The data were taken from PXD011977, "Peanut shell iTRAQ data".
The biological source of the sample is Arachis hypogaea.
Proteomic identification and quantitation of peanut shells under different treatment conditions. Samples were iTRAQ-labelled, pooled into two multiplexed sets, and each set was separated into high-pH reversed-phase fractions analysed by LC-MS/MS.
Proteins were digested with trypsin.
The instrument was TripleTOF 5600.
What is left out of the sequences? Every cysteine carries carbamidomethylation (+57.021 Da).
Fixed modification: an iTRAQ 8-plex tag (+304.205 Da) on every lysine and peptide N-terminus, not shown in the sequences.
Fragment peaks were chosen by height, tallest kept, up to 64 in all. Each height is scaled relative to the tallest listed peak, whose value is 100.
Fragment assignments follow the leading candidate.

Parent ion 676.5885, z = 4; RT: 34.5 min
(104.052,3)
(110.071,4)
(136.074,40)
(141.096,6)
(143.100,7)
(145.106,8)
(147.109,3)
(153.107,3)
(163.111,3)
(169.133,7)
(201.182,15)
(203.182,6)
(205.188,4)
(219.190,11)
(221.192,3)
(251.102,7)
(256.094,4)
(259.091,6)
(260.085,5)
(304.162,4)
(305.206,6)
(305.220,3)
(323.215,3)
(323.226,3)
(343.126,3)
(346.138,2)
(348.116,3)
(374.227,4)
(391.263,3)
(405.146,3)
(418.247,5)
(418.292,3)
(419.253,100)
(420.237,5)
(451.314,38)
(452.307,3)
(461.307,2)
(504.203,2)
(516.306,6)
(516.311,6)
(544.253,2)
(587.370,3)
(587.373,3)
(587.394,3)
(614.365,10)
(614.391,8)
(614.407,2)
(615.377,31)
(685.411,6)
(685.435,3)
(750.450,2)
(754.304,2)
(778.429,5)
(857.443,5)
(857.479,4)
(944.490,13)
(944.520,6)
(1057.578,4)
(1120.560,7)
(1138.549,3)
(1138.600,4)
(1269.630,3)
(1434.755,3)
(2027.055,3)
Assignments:
451.314 → y1 +K
614.391 → y2 +Y
685.411 → y3 +A
857.479 → y5 +GD
944.490 → y6 +S
1057.578 → y7 +L
1434.755 → y10 +VDY
419.253 → b1 +N
516.306 → b2 +P
615.377 → b3 +V
778.429 → b4 +Y
1138.549 → b8
1269.630 → b9 +M
420.237 → y5-H2O^2
1120.560 → b8-H2O
391.263 → a1
587.373 → a3
251.102 → YS internal
260.085 → SGD internal
346.138 → MVD internal
104.052 → imm(M)
136.074 → imm(Y)
Plausible peptides:
#1 NPVYSDTGMVDYLSGDAYK (confident, 99%)
Mods: only the fixed ones | Error: -4.1 ppm | Intensity explained: 61% | Bonds covered: 12 of 18 | Measured neutral mass: 2702.325 Da | Residues the ladder does not order: S5-G8, V10-Y12, G15-D16